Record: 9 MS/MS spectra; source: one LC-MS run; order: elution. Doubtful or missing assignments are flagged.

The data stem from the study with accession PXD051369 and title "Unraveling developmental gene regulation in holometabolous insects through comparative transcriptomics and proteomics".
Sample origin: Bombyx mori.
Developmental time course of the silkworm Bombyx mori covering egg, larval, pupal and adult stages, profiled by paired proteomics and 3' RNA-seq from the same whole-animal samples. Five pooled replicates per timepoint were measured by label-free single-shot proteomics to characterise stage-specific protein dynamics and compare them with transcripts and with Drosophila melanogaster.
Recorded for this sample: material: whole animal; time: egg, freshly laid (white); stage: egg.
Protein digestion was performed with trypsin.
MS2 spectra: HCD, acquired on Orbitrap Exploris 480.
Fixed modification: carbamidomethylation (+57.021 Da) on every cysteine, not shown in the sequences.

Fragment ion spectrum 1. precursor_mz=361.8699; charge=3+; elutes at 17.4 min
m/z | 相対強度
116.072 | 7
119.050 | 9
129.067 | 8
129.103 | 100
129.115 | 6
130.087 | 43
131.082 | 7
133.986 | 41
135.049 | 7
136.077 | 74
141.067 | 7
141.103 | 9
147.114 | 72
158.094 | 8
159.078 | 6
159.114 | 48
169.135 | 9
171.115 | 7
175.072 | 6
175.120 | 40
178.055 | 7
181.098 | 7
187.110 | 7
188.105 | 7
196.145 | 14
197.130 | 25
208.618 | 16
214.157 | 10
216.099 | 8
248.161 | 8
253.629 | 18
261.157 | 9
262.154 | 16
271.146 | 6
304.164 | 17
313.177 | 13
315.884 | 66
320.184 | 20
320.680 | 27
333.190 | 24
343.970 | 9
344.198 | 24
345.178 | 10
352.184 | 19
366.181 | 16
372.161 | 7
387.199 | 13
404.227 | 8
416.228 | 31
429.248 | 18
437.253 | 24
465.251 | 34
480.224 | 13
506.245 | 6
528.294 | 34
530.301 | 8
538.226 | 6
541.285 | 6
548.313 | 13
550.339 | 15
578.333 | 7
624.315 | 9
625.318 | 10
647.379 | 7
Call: not identified

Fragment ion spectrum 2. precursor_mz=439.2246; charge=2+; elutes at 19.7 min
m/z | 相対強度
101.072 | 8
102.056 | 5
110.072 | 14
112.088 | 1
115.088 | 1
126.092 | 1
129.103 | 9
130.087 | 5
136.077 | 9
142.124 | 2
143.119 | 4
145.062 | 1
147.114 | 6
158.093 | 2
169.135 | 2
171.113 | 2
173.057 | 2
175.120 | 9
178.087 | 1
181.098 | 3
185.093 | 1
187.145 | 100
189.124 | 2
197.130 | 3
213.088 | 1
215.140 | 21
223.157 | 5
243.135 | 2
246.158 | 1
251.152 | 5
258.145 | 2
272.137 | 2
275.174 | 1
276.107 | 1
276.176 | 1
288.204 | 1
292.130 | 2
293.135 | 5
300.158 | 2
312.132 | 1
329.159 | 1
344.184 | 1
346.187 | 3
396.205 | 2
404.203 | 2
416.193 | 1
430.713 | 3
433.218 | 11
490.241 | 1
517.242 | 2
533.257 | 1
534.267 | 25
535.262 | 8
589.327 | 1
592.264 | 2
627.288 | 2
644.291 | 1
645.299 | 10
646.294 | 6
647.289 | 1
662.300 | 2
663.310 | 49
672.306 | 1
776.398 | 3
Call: TLETSGNR
Estimated probability: 95%
Modifications: none | Precursor mass error: +5.2 ppm
Explained peaks: 175.120 y(1), 346.187 y(3), 433.218 y(4), 534.267 y(5), 663.310 y(6), 776.398 y(7), 215.140 b(2), 344.184 b(3), 158.093 y(1)-NH3, 272.137 y(2)-NH3, 329.159 y(3)-NH3, 416.193 y(4)-NH3, 517.242 y(5)-NH3, 645.299 y(6)-H2O, 197.130 b(2)-H2O, 187.145 a(2), 430.713 p-NH3^2, 145.062 int. SG, 243.135 int. LE, 102.056 imm E, 112.088 imm R-NH3

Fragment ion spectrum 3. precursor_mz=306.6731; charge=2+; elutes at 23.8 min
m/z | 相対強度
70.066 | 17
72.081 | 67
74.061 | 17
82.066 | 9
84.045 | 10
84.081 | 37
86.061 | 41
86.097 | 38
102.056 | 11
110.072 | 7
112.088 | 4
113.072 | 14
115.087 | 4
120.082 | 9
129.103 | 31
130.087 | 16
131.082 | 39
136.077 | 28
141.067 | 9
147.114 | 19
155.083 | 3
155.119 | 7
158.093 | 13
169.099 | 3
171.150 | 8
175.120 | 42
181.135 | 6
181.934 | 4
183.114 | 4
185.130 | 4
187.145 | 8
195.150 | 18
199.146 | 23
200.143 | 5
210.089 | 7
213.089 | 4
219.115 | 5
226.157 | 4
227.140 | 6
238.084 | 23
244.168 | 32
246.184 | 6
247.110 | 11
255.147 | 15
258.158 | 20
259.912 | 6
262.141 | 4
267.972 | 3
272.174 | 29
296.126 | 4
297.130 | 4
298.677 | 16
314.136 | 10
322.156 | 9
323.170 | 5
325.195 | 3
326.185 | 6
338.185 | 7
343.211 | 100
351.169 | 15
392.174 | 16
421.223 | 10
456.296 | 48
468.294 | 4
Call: unidentified

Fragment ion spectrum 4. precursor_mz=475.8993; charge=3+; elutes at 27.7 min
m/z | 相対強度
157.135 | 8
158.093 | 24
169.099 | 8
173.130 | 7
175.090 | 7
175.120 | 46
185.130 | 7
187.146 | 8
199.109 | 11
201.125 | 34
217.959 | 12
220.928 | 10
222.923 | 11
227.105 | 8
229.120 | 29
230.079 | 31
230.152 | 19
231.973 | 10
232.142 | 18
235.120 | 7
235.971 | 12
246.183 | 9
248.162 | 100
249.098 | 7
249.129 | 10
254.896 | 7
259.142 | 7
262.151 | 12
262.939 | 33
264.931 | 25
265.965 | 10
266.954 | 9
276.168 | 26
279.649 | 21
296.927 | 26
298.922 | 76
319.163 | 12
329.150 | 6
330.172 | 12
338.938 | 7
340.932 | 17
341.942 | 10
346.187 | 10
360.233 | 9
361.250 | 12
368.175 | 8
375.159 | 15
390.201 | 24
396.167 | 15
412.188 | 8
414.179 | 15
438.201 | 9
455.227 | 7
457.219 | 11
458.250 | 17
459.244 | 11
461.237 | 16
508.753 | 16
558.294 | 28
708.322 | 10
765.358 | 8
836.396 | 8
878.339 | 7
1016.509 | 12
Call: EFHPDKNPAAGDK
Estimated probability: 85%
Modifications: none | Precursor mass error: +5.3 ppm
Explained peaks: 319.163 y(3), 390.201 y(4), 461.237 y(5), 558.294 y(6), 279.649 y(6)^2, 414.179 b(3), 396.167 b(3)-H2O

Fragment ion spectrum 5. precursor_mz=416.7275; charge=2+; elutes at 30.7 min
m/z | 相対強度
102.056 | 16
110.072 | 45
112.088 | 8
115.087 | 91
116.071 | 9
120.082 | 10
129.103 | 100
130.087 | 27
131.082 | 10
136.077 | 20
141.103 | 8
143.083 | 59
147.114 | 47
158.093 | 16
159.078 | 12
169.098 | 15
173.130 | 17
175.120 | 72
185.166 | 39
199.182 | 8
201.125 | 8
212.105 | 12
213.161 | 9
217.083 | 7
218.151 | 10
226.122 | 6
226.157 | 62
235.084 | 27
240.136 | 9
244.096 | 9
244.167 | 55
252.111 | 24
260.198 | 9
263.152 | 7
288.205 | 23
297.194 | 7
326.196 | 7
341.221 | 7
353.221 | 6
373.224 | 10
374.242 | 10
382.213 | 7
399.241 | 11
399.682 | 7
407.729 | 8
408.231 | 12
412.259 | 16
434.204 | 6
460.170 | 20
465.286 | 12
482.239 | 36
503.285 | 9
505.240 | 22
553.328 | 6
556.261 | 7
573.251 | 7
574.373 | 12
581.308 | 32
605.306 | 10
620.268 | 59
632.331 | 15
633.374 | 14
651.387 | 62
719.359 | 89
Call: ISEENIK
Estimated probability: 95%
Modifications: none | Precursor mass error: +8.0 ppm
Explained peaks: 147.114 y(1), 260.198 y(2), 374.242 y(3), 503.285 y(4), 632.331 y(5), 719.359 y(6), 201.125 b(2), 573.251 b(5), 129.103 y(1)-H2O, 130.087 y(1)-NH3, 173.130 a(2), 102.056 imm E

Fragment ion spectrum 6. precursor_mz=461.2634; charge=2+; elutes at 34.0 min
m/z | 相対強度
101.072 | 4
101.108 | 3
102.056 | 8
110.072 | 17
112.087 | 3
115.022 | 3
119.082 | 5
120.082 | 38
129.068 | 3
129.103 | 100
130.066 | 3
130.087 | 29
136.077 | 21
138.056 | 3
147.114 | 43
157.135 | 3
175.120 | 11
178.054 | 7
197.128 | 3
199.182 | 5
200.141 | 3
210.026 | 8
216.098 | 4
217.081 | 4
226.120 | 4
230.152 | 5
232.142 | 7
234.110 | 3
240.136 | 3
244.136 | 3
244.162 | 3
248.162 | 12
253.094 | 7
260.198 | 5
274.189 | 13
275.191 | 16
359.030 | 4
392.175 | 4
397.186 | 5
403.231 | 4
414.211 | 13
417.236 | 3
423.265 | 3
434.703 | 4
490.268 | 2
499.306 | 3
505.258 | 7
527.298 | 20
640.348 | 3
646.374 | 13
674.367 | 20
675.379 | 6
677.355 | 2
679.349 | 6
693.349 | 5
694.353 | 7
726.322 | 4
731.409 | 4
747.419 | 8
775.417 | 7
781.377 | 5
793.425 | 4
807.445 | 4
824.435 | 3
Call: RQELFTK
Estimated probability: 60%
Explained peaks: 147.114 y(1), 248.162 y(2), 414.211 b(3), 527.298 b(4), 674.367 b(5), 775.417 b(6), 129.103 y(1)-H2O, 130.087 y(1)-NH3, 230.152 y(2)-H2O, 397.186 b(3)-NH3, 499.306 a(4), 646.374 a(5), 747.419 a(6), 101.072 imm Q, 101.108 imm K, 102.056 imm E, 112.087 imm R-NH3, 120.082 imm F

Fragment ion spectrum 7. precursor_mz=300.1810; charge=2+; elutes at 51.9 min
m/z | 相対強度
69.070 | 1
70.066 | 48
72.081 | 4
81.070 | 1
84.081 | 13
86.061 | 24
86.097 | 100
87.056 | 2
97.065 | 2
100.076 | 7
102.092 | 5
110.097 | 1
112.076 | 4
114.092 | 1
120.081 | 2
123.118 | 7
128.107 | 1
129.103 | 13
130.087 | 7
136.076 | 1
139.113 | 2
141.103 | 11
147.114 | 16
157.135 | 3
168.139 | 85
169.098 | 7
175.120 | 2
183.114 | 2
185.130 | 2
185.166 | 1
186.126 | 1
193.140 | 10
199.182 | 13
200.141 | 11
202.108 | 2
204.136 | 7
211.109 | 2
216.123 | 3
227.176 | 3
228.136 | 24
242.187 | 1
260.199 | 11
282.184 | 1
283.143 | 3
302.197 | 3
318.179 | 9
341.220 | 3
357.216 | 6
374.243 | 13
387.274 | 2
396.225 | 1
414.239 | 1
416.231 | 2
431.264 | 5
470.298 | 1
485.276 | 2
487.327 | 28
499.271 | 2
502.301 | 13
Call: unassigned

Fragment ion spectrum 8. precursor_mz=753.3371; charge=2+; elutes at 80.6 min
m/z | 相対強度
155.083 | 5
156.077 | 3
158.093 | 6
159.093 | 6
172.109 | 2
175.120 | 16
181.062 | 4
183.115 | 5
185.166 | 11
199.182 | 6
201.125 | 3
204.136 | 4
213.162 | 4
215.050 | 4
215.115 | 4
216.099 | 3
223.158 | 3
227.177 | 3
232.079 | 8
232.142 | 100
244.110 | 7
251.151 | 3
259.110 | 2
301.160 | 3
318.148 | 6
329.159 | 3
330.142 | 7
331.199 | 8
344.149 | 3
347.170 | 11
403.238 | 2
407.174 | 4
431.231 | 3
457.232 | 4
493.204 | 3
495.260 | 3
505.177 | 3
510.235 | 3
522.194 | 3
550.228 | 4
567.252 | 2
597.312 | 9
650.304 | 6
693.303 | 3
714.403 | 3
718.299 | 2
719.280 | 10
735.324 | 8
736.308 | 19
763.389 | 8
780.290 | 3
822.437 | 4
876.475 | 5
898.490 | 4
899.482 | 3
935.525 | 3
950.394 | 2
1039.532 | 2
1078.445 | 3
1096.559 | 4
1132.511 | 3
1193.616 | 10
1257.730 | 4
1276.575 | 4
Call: none found

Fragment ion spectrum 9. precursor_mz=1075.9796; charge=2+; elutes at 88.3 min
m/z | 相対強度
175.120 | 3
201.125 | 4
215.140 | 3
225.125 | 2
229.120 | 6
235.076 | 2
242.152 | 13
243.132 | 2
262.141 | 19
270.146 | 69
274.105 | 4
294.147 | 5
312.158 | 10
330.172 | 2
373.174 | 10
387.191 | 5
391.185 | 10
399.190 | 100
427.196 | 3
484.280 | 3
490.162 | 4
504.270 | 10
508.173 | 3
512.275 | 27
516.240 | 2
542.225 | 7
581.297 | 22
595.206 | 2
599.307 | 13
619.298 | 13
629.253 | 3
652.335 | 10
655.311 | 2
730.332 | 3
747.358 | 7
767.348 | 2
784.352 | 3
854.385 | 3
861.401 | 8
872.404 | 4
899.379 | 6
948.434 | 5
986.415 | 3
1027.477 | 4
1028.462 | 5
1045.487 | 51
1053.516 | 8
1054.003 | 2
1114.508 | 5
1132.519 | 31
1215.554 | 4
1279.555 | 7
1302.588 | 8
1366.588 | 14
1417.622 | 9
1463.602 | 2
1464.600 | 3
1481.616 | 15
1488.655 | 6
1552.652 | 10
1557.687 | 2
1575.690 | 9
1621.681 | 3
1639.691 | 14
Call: unassigned